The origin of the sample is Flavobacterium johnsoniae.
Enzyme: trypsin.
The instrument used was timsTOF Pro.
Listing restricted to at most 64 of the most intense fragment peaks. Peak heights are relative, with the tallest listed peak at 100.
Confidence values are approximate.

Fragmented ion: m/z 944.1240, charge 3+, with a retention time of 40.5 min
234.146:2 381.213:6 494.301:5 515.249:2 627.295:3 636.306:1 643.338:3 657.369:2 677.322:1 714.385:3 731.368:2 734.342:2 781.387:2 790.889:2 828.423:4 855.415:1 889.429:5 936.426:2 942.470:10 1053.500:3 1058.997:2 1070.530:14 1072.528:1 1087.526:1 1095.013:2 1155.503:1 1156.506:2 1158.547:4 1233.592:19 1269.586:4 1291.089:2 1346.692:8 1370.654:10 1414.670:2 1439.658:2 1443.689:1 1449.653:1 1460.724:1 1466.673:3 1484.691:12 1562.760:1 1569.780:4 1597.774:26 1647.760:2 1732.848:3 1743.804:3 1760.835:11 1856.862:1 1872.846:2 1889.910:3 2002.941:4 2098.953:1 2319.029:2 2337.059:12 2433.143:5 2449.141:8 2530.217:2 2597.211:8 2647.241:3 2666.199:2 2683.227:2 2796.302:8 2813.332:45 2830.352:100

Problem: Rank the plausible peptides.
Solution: IADNTKPDGEDITNLYQNNGYLFSK - secure, 99%

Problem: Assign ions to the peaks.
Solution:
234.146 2 y2
381.213 6 y3
494.301 5 y4
515.249 2 b5
627.295 3 ?
636.306 1 ?
643.338 3 b6
657.369 2 y5
677.322 1 b13-NH3 2+
714.385 3 y6
731.368 2 ?
734.342 2 b14-NH3 2+
781.387 2 y13 2+
790.889 2 b15-NH3 2+
828.423 4 y7
855.415 1 b8
889.429 5 ?
936.426 2 b17-NH3 2+
942.470 10 y8
1053.500 3 y9-NH3
1058.997 2 b19 2+
1070.530 14 y9
1072.528 1 ?
1087.526 1 ?
1095.013 2 ?
1155.503 1 ?
1156.506 2 b11
1158.547 4 y20 2+
1233.592 19 y10
1269.586 4 b12
1291.089 2 ?
1346.692 8 y11
1370.654 10 b13
1414.670 2 ?
1439.658 2 ?
1443.689 1 y12-NH3
1449.653 1 ?
1460.724 1 y12
1466.673 3 b14-H2O
1484.691 12 b14
1562.760 1 ?
1569.780 4 a15
1597.774 26 b15
1647.760 2 ?
1732.848 3 a16
1743.804 3 b16-NH3
1760.835 11 b16
1856.862 1 ?
1872.846 2 ?
1889.910 3 ?
2002.941 4 b18
2098.953 1 b19-H2O
2319.029 2 b21-H2O
2337.059 12 b21
2433.143 5 b22-NH3
2449.141 8 ?
2530.217 2 ?
2597.211 8 b23
2647.241 3 ?
2666.199 2 b24-H2O
2683.227 2 ?
2796.302 8 ?
2813.332 45 ?
2830.352 100 prec

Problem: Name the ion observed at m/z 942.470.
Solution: The ion y8 accounts for m/z 942.470: the last 8 residues (NNGYLFSK), charge 1+.

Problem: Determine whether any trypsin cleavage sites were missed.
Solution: None.